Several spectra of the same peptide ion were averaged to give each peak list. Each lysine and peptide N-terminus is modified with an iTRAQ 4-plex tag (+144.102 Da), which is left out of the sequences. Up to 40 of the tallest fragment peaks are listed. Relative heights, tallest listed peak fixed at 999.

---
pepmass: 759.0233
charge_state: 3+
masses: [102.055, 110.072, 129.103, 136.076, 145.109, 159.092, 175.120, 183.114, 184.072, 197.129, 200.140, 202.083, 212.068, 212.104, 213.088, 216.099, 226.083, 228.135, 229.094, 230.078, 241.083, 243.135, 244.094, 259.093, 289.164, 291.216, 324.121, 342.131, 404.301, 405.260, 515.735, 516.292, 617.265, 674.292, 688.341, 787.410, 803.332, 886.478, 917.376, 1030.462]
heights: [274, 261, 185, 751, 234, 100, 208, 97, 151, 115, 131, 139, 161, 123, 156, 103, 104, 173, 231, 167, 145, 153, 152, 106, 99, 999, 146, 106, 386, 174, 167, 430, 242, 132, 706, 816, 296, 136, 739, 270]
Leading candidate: NDNEGENIEETVVGDNINR [99%]
Modifications: only the fixed ones | Chemical formula: C88[13C]3H147N28[15N]O39 | Calculated monoisotopic mass: 2274.0482 Da | Explained intensity: 45% | Bond coverage: 11 of 18
Fragment ions: y7 = 787.410, b7 = 917.376, y6 = 688.341, y4 = 516.292, b6 = 803.332, Imm-E = 102.055, b8 = 1030.462, b4 = 617.265, intact tag = 145.109, y1 = 175.120, y8 = 886.478, b5 = 674.292, y2 = 289.164

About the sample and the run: Source species: Plasmodium falciparum. The experiment used HCD for fragmentation.